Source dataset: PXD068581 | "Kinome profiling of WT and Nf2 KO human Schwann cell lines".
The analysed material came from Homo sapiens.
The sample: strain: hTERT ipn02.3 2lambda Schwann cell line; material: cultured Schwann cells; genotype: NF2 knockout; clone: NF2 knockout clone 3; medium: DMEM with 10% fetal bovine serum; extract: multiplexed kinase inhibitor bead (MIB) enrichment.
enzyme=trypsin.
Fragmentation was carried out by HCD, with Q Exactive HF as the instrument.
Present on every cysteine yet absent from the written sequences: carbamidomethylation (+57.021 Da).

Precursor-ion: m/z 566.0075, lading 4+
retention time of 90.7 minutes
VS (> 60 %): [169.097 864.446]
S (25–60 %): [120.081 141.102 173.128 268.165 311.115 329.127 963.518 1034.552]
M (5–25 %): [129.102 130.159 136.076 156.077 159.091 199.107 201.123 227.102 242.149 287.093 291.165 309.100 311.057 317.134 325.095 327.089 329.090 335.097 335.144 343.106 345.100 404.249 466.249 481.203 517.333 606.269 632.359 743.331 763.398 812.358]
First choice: DDLHPSFPEVSFFHSEENK - 60%; or something else - 40%
Neutral mass: 2260.001 Da
Peaks accounted for: 606.269 [y5], 743.331 [y6], 481.203 [b4], 812.358 [b7], 129.102 [y1-H2O], 120.081 [imm. F]